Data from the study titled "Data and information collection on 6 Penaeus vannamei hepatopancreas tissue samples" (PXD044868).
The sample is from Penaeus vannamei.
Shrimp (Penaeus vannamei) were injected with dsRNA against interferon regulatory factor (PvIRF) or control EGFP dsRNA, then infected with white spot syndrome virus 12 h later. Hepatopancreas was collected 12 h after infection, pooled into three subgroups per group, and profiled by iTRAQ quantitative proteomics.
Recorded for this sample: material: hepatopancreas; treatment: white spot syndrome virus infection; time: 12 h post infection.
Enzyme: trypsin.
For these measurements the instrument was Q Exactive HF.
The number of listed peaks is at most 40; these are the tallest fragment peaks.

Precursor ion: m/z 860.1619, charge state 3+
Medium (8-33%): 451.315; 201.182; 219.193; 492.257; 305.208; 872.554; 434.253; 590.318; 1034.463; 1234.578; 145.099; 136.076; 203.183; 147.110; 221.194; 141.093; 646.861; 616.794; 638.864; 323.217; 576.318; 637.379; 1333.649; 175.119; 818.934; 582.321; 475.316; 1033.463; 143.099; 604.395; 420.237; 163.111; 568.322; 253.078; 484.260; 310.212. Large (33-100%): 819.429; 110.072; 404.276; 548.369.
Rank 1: (itraq8)-VAP(ox)EEHPVLLTEAPLNPK(itraq8) (0.15); (itraq8)-VAPEEHP(ox)VLLTEAPLNPK(itraq8) (0.15); anything else (0.70)
The fragments leave the site open.
Labelled peaks, assuming the first:
* 451.315 = y1
* 548.369 = y2
* 872.554 = y5
* 404.276 = b1
* 475.316 = b2
* 492.257 = b6^2
* 590.318 = b8^2
* 646.861 = b9^2
* 310.212 = internal PVL
* 110.072 = imm. H